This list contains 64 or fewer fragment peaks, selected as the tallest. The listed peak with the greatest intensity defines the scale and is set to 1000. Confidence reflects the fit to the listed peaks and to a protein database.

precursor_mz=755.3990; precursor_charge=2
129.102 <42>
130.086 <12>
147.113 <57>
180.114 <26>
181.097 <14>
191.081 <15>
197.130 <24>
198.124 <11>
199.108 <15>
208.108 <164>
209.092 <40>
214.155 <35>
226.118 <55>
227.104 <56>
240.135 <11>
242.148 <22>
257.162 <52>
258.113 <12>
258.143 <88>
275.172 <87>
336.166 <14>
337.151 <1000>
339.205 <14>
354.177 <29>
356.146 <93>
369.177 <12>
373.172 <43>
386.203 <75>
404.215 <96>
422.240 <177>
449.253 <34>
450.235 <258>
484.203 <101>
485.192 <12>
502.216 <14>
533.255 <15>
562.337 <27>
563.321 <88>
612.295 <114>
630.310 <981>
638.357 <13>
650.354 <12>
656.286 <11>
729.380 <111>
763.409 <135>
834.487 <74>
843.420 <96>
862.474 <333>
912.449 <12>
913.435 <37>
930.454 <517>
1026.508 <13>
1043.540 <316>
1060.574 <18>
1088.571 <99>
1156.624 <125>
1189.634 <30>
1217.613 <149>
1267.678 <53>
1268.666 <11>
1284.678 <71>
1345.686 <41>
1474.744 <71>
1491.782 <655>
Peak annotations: y1 +K (147.11), y2 +Q (275.17), y3 +E (404.22), y4 +E (533.26), y5 +P (630.31), y6 +V (729.38), y7 +N (843.42), y8 +S (930.45), y9 +L (1043.54), y10 +L (1156.62), y11 +Q (1284.68), b2 +QP (226.12), b3 +Q (354.18), y1-H2O (129.10), y1-NH3 (130.09), y2-H2O (257.16), y2-NH3 (258.14), y3-H2O (386.20), y5-H2O (612.30), y8-H2O (912.45), y8-NH3 (913.44), y9-NH3 (1026.51), b2-H2O (208.11), b2-NH3 (209.09), b3-H2O (336.17), b3-NH3 (337.15), b4-H2O (449.25), b4-NH3 (450.24), b5-H2O (562.34), b5-NH3 (563.32), b6-NH3 (650.35), b7-H2O (763.41), b8-H2O (862.47), b10-H2O (1088.57), b11-H2O (1217.61), b12-H2O (1345.69), a2 (198.12), int(VP) (197.13), int(PE-CO) (199.11), int(QL-CO) (214.16), int(PE) (227.10), int(QL) (242.15), int(PQL) (339.21), int(PEE) (356.15), int(PEEQ) (484.20)
Peptide: QPQLLSNVPEEQK (secure)
Elemental formula: C65H108N18O23
Precursor error: -0.0 ppm
Protein match: NOC3-like protein (LOC113501745, A0A7E5WDL3)
Location: 82-94
Precursor neutral mass: 1508.783 Da

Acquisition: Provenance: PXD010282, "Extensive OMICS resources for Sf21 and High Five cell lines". The study covers Spodoptera frugiperda and Trichoplusia ni. Sample conditions: strain: High Five; material: cells; extract: tryptic peptides, high pH reversed-phase prefractionated; method: MaxQuant Andromeda peak list, HCD FTMS. Enzyme: trypsin. Peaks come from MaxQuant's processed lists, in which most multiply charged fragments are given as 1+.